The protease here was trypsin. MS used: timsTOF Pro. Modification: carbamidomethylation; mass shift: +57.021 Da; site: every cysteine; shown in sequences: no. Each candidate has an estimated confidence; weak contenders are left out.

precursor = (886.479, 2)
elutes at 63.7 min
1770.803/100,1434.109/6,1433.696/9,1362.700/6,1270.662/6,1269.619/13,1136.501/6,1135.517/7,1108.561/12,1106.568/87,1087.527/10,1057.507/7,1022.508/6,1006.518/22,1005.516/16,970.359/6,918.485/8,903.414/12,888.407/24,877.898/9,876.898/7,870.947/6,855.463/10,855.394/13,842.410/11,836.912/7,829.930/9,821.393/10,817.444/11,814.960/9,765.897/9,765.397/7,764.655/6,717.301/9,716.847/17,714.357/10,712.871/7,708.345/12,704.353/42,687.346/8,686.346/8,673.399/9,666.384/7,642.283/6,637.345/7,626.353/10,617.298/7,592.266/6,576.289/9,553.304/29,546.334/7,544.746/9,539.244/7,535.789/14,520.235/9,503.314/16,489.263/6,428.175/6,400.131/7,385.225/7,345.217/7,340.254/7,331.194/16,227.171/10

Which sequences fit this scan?
LLIYYTSTLQSGTPSK (confidence 0.99)

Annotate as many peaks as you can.
m/z 227.17: b2
m/z 331.19: y3
m/z 340.25: b3
m/z 489.26: y5
m/z 503.31: b4
m/z 576.29: y6
m/z 666.38: b5
m/z 686.35: y7-H2O
m/z 704.35: y7
m/z 708.35: y13-NH3++
m/z 716.85: y13++
m/z 817.44: y8
m/z 829.93: y15++
m/z 918.49: y9
m/z 1005.52: y10
m/z 1106.57: y11
m/z 1269.62: y12

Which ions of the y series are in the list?
y3, y5, y6, y7, y8, y9, y10, y11, y12, y13 and y15.

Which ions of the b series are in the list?
b2, b3, b4 and b5.

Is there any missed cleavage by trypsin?
Zero missed sites.

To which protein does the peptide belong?
Ig-like domain-containing protein (A0A674B0V4, Salmo trutta), residues 65 to 80.